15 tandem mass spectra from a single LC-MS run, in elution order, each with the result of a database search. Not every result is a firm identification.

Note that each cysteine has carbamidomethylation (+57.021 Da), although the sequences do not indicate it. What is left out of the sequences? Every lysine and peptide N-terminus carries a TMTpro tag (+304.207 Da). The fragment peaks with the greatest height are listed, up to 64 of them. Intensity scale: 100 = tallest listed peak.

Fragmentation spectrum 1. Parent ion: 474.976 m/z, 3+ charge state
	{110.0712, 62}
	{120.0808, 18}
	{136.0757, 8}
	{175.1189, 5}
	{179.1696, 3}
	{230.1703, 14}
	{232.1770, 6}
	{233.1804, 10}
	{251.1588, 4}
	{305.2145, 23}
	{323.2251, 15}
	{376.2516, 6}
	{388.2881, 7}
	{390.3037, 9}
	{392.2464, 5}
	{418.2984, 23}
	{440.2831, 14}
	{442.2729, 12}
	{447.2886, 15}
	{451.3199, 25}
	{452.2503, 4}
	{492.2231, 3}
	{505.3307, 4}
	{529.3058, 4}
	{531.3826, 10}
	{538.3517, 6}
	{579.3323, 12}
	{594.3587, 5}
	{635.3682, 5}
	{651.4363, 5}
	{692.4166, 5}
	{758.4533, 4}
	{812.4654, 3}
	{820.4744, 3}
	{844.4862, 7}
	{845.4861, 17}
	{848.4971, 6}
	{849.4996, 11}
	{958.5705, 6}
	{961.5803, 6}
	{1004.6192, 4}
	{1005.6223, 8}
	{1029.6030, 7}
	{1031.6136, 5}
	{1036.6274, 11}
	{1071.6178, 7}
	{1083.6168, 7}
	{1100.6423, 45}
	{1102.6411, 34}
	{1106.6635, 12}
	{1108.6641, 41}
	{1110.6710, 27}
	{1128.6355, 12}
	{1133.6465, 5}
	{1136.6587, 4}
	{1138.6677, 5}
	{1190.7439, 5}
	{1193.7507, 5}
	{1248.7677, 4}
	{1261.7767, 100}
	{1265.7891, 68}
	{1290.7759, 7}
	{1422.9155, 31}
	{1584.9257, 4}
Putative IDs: no peptide assigned
Precursor neutral mass: 1421.906 Da

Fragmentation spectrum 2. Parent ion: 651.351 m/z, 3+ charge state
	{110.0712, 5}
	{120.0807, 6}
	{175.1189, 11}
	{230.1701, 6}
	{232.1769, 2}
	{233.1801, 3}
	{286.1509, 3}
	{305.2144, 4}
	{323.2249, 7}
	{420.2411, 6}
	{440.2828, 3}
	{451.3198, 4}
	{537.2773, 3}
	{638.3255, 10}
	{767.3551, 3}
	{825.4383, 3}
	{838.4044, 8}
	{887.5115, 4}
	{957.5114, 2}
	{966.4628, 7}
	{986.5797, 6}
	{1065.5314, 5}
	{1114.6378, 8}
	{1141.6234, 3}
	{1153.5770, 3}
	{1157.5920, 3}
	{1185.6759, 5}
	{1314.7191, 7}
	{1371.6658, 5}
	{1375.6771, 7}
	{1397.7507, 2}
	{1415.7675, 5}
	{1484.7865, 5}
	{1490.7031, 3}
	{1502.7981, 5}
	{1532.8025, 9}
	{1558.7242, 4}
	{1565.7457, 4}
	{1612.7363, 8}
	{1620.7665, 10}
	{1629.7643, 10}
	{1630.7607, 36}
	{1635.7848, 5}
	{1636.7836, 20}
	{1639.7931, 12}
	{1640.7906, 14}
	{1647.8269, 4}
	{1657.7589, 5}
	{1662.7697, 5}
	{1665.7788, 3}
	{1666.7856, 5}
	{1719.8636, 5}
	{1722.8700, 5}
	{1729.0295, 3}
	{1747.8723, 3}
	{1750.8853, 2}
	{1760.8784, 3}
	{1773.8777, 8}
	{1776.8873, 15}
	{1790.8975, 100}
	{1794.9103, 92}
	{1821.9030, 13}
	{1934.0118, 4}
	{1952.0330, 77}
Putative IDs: no reliable match
Precursor neutral mass: 1951.031 Da

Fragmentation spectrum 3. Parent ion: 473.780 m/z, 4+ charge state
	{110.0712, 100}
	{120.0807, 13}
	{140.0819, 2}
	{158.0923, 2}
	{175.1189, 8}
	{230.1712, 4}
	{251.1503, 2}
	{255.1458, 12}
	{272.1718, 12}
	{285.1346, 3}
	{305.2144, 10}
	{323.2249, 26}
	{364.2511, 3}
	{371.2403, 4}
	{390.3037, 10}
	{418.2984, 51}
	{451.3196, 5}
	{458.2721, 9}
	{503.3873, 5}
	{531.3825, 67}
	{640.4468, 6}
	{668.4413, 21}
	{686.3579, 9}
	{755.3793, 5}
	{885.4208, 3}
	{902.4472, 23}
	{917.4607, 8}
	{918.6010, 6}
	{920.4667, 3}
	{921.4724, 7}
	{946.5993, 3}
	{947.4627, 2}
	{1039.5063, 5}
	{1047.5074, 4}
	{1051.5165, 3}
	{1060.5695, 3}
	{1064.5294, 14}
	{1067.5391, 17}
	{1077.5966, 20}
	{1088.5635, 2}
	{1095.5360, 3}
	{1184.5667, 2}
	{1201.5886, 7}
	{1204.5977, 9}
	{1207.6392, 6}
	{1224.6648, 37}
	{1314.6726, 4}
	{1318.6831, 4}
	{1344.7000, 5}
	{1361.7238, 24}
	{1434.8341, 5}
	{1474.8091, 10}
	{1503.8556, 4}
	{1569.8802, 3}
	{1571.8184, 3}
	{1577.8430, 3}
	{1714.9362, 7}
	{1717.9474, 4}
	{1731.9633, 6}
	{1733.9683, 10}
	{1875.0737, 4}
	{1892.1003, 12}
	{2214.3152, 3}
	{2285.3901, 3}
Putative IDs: none found
Precursor neutral mass: 1891.091 Da

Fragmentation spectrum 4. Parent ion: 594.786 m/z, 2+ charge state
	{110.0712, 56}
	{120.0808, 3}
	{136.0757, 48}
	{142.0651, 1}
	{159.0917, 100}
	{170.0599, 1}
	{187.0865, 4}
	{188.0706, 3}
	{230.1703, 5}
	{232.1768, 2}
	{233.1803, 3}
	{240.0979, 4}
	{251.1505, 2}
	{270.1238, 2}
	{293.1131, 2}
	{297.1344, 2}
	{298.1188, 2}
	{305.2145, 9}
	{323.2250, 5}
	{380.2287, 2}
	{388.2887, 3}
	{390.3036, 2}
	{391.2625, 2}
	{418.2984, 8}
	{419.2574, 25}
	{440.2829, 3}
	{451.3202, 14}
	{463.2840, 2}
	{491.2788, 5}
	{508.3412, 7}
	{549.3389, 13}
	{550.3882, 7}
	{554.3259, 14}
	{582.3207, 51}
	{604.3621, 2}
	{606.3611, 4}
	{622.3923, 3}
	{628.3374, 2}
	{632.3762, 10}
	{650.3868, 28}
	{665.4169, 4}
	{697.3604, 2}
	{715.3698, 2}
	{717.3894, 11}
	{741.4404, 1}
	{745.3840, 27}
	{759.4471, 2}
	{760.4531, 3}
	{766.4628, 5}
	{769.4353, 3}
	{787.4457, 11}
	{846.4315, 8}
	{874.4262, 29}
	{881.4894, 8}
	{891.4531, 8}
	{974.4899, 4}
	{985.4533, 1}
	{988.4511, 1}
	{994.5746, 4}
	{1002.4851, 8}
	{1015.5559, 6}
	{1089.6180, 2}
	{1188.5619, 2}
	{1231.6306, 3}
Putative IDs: no peptide assigned
Precursor neutral mass: 1187.557 Da

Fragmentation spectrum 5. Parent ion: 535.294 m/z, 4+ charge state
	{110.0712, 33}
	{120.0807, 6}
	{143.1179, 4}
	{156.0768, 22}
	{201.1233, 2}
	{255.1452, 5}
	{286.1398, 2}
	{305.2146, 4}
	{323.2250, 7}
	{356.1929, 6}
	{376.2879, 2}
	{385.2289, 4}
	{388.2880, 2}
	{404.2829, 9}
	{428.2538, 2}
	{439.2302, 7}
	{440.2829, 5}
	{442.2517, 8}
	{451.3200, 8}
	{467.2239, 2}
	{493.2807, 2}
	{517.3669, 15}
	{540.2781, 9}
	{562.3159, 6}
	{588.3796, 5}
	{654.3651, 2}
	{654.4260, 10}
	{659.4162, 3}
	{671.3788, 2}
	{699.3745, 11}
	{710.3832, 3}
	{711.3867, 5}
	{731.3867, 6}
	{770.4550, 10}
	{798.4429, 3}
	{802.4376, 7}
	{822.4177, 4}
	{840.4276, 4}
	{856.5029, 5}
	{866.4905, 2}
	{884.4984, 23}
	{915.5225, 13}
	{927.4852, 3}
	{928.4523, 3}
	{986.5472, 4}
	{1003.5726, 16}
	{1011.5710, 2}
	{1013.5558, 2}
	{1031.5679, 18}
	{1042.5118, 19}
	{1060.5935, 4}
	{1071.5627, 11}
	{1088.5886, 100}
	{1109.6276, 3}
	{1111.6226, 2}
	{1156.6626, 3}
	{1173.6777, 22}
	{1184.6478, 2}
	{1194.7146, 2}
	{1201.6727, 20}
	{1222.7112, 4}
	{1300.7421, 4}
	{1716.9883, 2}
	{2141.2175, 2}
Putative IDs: no confident match
Precursor neutral mass: 2137.147 Da

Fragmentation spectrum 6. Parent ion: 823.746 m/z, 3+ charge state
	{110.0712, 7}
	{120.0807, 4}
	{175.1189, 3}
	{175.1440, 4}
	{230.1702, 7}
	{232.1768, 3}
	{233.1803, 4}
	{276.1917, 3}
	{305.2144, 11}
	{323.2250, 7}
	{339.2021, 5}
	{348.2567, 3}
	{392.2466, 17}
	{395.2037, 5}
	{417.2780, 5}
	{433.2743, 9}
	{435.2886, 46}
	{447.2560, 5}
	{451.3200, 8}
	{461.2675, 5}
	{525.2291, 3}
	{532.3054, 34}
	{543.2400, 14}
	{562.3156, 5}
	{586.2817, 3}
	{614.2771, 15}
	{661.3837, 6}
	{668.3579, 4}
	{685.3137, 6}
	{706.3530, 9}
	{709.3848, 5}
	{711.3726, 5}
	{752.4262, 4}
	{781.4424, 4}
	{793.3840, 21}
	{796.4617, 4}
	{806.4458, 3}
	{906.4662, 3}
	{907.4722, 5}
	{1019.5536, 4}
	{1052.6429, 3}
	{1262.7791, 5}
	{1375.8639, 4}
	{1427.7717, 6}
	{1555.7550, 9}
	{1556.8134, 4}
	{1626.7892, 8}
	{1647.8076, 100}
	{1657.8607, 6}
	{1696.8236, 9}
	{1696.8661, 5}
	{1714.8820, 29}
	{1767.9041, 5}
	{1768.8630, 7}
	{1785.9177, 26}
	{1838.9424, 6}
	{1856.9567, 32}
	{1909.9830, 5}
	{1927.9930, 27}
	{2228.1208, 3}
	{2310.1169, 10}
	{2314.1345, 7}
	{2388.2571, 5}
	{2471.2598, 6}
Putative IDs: unknown
Precursor neutral mass: 2468.216 Da

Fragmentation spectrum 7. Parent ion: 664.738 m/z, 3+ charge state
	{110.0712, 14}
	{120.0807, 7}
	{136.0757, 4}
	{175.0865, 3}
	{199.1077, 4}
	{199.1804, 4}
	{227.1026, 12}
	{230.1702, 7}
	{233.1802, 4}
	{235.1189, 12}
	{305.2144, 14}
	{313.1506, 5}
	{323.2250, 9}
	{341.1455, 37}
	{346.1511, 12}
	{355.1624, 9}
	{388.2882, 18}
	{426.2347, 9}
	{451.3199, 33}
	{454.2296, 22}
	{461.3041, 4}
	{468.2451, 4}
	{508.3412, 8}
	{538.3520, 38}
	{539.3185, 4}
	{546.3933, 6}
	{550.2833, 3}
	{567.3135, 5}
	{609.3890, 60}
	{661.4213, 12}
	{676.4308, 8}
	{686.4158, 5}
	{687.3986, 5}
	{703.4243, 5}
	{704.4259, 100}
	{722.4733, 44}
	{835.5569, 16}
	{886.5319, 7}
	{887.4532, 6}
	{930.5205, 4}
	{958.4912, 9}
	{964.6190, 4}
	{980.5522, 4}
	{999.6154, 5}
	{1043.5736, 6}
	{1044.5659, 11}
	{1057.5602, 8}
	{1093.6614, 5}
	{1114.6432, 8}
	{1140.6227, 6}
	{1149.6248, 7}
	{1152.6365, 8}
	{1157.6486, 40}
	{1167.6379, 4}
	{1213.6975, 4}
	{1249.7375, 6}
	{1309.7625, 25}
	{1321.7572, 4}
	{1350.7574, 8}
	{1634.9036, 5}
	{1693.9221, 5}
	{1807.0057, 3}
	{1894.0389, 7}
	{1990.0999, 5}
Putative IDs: unknown
Precursor neutral mass: 1991.192 Da

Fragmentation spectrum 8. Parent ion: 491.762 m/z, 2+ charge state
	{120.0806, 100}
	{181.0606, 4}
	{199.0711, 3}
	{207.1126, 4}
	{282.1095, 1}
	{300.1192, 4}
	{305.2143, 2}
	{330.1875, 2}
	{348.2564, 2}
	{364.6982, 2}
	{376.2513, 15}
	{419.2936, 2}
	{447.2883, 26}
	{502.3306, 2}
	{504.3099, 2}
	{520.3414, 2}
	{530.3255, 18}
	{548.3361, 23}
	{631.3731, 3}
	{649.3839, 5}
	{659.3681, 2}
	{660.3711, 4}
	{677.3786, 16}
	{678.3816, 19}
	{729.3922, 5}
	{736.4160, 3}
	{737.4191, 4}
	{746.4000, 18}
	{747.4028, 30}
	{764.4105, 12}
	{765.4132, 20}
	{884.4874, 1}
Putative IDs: unknown
Precursor neutral mass: 981.509 Da

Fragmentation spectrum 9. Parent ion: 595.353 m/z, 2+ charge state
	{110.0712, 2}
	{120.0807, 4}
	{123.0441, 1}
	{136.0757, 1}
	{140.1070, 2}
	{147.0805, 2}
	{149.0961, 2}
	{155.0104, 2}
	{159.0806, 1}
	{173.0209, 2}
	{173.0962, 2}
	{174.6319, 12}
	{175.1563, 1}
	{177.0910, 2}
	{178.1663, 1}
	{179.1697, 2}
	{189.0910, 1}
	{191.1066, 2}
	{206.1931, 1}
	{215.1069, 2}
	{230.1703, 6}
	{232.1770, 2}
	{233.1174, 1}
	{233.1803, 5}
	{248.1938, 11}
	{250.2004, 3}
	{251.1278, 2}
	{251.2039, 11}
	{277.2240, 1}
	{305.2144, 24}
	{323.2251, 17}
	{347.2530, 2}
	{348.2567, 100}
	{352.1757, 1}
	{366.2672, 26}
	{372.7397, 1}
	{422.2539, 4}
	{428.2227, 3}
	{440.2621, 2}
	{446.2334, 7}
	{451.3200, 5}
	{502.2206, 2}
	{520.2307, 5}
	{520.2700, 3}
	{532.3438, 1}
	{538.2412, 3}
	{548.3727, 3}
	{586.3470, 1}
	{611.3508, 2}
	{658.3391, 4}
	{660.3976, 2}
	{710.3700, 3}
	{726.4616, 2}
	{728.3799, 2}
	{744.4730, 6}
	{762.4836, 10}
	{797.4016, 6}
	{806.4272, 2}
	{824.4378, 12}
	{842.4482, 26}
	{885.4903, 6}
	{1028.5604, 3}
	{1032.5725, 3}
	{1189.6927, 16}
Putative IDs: unidentified
Precursor neutral mass: 1188.691 Da

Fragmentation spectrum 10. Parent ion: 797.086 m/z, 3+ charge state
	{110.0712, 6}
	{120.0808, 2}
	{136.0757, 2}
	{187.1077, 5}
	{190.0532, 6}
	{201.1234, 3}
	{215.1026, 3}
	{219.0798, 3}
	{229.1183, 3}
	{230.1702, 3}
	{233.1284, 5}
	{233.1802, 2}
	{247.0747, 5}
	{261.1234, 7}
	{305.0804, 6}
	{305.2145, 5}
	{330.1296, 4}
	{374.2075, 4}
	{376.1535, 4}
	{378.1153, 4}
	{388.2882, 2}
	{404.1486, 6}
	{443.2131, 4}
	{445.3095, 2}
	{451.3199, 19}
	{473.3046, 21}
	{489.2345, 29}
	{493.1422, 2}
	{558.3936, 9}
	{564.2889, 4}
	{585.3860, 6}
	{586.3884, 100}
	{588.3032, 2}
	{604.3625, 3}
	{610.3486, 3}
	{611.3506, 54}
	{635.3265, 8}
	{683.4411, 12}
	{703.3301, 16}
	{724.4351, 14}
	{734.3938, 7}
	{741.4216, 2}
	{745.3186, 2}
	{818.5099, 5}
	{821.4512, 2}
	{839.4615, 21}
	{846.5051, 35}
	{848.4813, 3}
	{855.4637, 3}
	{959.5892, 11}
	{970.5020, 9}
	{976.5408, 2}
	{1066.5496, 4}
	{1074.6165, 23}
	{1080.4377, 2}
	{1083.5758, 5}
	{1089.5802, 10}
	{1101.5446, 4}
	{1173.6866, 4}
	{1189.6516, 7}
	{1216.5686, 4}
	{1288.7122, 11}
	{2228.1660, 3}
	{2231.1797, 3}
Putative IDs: not identified
Precursor neutral mass: 2388.236 Da

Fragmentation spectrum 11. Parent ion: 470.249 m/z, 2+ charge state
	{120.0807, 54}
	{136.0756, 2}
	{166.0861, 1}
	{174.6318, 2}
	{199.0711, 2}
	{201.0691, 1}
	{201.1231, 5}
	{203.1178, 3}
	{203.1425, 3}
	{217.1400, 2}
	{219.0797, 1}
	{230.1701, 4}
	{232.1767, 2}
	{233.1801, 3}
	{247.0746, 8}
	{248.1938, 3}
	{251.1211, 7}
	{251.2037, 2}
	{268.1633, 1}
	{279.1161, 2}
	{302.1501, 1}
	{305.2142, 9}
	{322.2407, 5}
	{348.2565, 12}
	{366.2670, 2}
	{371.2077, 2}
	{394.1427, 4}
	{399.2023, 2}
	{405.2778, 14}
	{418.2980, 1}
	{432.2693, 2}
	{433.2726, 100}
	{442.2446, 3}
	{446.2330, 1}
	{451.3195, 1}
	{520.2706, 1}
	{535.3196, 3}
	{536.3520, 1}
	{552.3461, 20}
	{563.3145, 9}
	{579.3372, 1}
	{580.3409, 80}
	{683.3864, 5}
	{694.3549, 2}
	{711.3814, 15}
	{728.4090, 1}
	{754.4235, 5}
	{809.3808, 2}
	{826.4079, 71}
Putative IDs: not identified
Precursor neutral mass: 938.483 Da

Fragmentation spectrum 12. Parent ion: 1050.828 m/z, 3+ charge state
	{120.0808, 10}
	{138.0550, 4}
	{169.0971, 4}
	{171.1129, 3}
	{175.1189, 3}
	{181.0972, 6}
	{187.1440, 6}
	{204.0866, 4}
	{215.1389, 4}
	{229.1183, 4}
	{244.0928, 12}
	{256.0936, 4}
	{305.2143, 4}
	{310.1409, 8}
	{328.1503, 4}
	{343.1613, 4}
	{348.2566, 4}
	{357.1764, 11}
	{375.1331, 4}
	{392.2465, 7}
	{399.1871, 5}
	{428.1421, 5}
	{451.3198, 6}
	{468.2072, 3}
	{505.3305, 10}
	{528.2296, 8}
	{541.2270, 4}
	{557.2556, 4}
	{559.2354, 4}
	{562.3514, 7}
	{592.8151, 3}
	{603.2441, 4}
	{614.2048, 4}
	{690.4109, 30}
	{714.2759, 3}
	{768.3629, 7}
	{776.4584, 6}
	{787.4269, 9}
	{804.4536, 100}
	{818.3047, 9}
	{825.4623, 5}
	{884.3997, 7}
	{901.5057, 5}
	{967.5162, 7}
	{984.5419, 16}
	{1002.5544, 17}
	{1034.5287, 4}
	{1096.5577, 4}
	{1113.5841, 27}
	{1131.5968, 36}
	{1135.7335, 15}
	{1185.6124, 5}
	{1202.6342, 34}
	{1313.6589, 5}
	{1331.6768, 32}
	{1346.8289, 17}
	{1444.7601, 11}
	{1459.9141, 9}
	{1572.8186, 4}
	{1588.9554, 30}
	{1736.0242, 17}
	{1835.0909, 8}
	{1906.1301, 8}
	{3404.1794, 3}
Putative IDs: unidentified
Precursor neutral mass: 3149.462 Da

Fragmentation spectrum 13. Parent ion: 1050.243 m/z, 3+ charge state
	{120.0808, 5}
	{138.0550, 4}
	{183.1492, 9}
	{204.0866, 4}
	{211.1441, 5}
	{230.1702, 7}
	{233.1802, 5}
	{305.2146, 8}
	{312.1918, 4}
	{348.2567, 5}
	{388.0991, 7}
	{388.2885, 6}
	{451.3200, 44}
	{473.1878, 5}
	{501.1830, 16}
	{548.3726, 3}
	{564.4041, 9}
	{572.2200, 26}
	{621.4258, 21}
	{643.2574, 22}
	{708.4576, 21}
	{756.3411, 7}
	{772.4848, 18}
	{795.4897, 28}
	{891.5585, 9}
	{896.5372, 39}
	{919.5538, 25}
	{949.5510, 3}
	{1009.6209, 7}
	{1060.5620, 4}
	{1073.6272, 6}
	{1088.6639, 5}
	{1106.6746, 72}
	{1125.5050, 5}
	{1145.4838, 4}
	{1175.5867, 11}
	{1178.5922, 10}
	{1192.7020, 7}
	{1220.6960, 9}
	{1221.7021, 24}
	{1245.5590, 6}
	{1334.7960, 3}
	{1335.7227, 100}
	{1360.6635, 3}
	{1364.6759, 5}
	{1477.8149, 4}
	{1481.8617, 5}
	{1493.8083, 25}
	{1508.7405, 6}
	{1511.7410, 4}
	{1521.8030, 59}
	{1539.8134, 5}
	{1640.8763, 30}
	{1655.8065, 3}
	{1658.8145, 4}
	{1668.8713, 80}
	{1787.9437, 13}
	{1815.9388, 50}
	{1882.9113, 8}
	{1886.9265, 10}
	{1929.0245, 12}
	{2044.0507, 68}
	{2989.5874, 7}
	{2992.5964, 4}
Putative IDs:
  KDRPWGSSSFTADRAAYAVSVIR: 60%
Precursor neutral mass: 3147.707 Da
Fragment ions:
	{120.0808, 5} (immonium F)
	{138.0550, 4} (?)
	{183.1492, 9} (?)
	{204.0866, 4} (?)
	{211.1441, 5} (?)
	{230.1702, 7} (?)
	{233.1802, 5} (?)
	{305.2146, 8} (?)
	{312.1918, 4} (?)
	{348.2567, 5} (?)
	{388.0991, 7} (?)
	{388.2885, 6} (?)
	{451.3200, 44} (?)
	{473.1878, 5} (?)
	{501.1830, 16} (?)
	{548.3726, 3} (?)
	{564.4041, 9} (?)
	{572.2200, 26} (?)
	{621.4258, 21} (?)
	{643.2574, 22} (?)
	{708.4576, 21} (?)
	{756.3411, 7} (?)
	{772.4848, 18} (?)
	{795.4897, 28} (?)
	{891.5585, 9} (?)
	{896.5372, 39} (?)
	{919.5538, 25} (?)
	{949.5510, 3} (y9)
	{1009.6209, 7} (?)
	{1060.5620, 4} (?)
	{1073.6272, 6} (?)
	{1088.6639, 5} (b4-NH3)
	{1106.6746, 72} (?)
	{1125.5050, 5} (?)
	{1145.4838, 4} (?)
	{1175.5867, 11} (?)
	{1178.5922, 10} (?)
	{1192.7020, 7} (?)
	{1220.6960, 9} (?)
	{1221.7021, 24} (?)
	{1245.5590, 6} (?)
	{1334.7960, 3} (?)
	{1335.7227, 100} (?)
	{1360.6635, 3} (?)
	{1364.6759, 5} (?)
	{1477.8149, 4} (?)
	{1481.8617, 5} (?)
	{1493.8083, 25} (?)
	{1508.7405, 6} (?)
	{1511.7410, 4} (?)
	{1521.8030, 59} (y14-H2O)
	{1539.8134, 5} (y14)
	{1640.8763, 30} (?)
	{1655.8065, 3} (?)
	{1658.8145, 4} (?)
	{1668.8713, 80} (?)
	{1787.9437, 13} (?)
	{1815.9388, 50} (?)
	{1882.9113, 8} (?)
	{1886.9265, 10} (?)
	{1929.0245, 12} (b12)
	{2044.0507, 68} (b13)
	{2989.5874, 7} (?)
	{2992.5964, 4} (?)

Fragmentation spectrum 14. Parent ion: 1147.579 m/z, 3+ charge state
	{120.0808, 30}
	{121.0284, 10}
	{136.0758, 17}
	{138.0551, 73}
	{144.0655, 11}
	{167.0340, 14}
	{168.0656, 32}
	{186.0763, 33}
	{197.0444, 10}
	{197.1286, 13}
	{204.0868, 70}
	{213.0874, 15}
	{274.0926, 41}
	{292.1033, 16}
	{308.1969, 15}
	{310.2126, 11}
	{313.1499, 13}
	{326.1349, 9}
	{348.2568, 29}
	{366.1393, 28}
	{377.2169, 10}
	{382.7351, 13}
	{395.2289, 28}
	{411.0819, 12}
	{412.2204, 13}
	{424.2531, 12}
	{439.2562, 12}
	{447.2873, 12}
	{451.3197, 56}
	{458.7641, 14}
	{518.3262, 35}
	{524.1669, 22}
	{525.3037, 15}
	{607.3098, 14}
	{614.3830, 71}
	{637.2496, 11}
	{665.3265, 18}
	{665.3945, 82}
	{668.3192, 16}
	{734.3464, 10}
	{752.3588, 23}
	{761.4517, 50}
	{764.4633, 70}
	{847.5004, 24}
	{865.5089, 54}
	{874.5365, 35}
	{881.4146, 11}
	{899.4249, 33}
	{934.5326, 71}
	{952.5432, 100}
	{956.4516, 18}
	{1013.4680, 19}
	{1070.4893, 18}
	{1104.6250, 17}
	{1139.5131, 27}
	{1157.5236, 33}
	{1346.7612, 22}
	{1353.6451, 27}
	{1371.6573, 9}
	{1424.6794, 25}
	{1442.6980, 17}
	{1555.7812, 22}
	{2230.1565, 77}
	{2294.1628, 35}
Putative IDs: no peptide assigned
Precursor neutral mass: 3439.715 Da

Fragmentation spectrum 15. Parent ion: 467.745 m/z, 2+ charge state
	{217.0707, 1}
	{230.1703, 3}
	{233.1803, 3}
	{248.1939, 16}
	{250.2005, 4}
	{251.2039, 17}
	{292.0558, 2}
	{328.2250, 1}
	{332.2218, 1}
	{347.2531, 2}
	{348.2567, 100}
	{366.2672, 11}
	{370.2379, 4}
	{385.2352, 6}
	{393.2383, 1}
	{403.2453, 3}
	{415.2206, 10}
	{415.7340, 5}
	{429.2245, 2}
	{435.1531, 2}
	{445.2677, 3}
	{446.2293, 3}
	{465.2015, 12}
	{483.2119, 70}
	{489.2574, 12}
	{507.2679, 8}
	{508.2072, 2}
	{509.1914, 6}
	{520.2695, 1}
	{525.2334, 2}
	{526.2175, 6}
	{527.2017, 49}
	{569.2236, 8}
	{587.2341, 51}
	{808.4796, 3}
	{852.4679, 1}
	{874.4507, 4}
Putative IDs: not identified
Precursor neutral mass: 933.475 Da

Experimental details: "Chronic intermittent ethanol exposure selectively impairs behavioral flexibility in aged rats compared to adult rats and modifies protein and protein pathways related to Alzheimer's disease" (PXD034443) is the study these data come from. Taxonomy: Rattus norvegicus. Sample details: material: hippocampus; time: aged (70 weeks old at start); tmt mix: ethanol gavage and water gavage rats; fraction: 6. Protease for the digest: trypsin. Mass spectrometer: Q Exactive HF.